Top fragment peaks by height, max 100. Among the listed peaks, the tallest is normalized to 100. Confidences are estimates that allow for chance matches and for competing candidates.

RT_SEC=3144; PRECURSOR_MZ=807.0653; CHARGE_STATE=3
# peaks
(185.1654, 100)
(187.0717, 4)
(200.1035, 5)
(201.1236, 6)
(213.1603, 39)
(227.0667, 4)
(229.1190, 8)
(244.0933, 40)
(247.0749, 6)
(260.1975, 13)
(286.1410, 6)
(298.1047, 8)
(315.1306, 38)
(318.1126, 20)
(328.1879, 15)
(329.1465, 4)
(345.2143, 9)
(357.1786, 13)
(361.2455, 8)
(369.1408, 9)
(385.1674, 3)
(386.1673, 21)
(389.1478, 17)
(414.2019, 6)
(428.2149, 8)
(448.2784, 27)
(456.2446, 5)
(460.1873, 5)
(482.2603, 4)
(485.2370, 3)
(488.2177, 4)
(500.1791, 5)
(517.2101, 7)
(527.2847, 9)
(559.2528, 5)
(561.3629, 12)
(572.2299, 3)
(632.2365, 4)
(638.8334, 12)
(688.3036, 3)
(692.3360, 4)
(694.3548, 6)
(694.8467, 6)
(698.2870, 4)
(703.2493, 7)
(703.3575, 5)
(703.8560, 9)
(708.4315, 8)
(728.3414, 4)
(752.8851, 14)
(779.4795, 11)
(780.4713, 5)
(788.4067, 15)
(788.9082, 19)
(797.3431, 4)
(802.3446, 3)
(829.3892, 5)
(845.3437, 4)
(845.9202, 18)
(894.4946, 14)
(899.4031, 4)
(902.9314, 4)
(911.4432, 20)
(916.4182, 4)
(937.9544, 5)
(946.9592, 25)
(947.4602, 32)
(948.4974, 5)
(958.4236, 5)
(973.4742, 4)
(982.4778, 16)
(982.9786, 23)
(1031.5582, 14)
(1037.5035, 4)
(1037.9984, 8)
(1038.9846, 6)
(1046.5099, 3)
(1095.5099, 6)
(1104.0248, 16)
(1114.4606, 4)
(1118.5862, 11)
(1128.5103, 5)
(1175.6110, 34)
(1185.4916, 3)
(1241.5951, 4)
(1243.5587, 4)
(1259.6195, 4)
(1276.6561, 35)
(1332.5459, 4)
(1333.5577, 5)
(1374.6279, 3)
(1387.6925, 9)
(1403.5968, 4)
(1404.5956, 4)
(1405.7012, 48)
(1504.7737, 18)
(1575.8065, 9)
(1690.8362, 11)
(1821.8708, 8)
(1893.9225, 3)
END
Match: VIDQAAMDAVETGSHDAFISTLK, 99%
Mods: none; Elemental formula: C104H167N27O37S; Intensity explained: 80%; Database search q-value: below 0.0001; Species: Gibberella zeae; Precursor neutral mass: 2418.174 Da
Explained peaks:
a2	185.1654
int. DA	187.0717
int. QA	200.1035
int. IS	201.1236
b2	213.1603
int. ID	229.1190
int. DQ	244.0933
int. MD	247.0749
y2	260.1975
int. DAV	286.1410
int. DQA	315.1306
int. AMD	318.1126
b3	328.1879
int. IDQ	357.1786
y3	361.2455
int. DQAA	386.1673
int. AAMD	389.1478
int. IDQA	428.2149
y4	448.2784
b4	456.2446
b5	527.2847
y5	561.3629
y12²⁺	638.8334
y13-H2O²⁺	694.3548
y13-NH3²⁺	694.8467
y13²⁺	703.3575
y6	708.4315
y14²⁺	752.8851
y15²⁺	788.4067
y15²⁺ M+1	788.9082
y16²⁺	845.9202
y8	894.4946
y17-NH3²⁺	902.9314
y17²⁺	911.4432
y18-H2O²⁺	937.9544
y18²⁺	946.9592
y18²⁺ M+1	947.4602
y19-H2O²⁺	973.4742
y19²⁺	982.4778
y19²⁺ M+1	982.9786
y9	1031.5582
y20-H2O²⁺	1037.5035
y20-NH3²⁺	1037.9984
y20²⁺	1046.5099
y21-NH3²⁺	1095.5099
y21²⁺	1104.0248
y10	1118.5862
y11	1175.6110
y12	1276.6561
y13-H2O	1387.6925
y13	1405.7012
y14	1504.7737
y15	1575.8065
y16	1690.8362
y17	1821.8708

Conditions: Organism of origin: Fusarium graminearum. The peptides result from digestion with trypsin. The instrument used was Q Exactive.